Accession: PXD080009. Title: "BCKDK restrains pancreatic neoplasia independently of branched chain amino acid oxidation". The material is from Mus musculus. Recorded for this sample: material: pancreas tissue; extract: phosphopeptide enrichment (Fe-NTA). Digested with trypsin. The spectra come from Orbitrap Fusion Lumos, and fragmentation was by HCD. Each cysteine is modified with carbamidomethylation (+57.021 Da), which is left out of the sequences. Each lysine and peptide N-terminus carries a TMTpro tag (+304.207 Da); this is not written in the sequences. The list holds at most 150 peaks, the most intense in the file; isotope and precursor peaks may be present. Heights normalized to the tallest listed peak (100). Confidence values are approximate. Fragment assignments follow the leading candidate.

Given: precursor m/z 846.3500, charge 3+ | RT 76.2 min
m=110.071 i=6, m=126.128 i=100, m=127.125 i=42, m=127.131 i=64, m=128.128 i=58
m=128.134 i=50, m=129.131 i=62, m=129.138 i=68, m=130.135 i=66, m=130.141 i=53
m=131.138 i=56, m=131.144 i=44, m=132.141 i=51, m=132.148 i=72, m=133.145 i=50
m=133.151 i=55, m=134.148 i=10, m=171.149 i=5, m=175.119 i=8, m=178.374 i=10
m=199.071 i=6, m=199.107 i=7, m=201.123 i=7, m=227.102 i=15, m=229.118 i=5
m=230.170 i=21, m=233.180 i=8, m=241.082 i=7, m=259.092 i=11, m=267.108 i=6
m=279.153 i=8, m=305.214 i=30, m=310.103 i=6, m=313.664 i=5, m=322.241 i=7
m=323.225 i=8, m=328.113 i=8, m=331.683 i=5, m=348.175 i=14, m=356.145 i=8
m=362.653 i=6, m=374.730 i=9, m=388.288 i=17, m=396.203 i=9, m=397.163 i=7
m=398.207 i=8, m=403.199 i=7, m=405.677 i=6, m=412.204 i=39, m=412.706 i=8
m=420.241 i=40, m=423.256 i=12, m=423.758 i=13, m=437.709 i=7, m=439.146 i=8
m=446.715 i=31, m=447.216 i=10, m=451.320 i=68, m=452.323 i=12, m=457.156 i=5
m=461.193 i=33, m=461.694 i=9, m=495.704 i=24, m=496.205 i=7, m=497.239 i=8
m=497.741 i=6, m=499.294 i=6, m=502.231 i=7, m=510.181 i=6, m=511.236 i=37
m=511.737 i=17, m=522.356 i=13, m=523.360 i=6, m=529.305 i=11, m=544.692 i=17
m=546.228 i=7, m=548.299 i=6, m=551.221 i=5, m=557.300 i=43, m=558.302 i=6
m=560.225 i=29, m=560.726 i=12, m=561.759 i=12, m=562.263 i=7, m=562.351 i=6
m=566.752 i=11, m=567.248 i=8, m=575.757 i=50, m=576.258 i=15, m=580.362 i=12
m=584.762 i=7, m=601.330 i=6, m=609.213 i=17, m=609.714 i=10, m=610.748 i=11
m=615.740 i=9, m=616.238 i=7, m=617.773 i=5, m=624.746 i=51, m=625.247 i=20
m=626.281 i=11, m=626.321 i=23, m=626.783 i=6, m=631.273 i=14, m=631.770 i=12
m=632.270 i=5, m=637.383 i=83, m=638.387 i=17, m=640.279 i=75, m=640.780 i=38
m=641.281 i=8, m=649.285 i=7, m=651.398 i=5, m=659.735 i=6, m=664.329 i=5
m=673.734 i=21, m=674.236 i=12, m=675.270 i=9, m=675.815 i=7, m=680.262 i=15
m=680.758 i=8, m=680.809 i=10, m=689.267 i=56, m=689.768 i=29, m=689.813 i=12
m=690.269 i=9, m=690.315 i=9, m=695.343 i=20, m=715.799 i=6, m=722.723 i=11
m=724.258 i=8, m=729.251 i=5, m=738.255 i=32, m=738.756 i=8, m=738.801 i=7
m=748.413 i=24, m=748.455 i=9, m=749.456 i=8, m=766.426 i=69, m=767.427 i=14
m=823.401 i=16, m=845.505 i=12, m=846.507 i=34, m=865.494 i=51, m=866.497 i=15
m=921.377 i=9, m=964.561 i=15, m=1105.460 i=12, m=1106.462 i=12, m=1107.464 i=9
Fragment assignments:
110.071	Imm-H
126.128	reporter ion
127.125	reporter ion
127.131	reporter ion
128.128	reporter ion
128.134	reporter ion
129.131	reporter ion
129.138	reporter ion
130.135	reporter ion
130.141	reporter ion
131.138	reporter ion
131.144	reporter ion
132.141	reporter ion
132.148	reporter ion
133.145	reporter ion
133.151	reporter ion
134.148	reporter ion
279.153	b2(2+)
305.214	cleaved tag
313.664	b3-98(2+)
362.653	b3(2+)
397.163	b4-98(2+)
420.241	b1
451.320	y1
452.323	y1+i
461.193	b5-98(2+)
461.694	b5-98(2+)+i
510.181	b5(2+)
529.305	a2
544.692	b6-98(2+)
557.300	b2
558.302	b2+i
562.351	y2-18
580.362	y2
609.213	b7-98(2+)
609.714	b7-98(2+)+i
626.321	b3-98
637.383	y3
638.387	y3+i
673.734	b8-98(2+)
674.236	b8-98(2+)+i
722.723	b8(2+)
738.255	b9-98(2+)
738.756	b9-98(2+)+i
748.413	y4-18
766.426	y4
767.427	y4+i
865.494	y5
866.497	y5+i
921.377	b5-98
964.561	y6
Best candidate: DHS(ph)S(ph)QS(ph)EEEVVEGEK (99%)
PTMs: phosphorylation on S3, phosphorylation on S4 and phosphorylation on S6
Matched intensity: 56%
Bond coverage: 11 of 14
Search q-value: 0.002
Source protein: BCL2/adenovirus E1B 19 kDa protein-interacting protein 3-like (Bnip3l, Q9Z2F7)
Protein's organism: Mus musculus
Measured neutral mass: 2536.028 Da
Stretches of unproven order: S4-Q5, S6-E8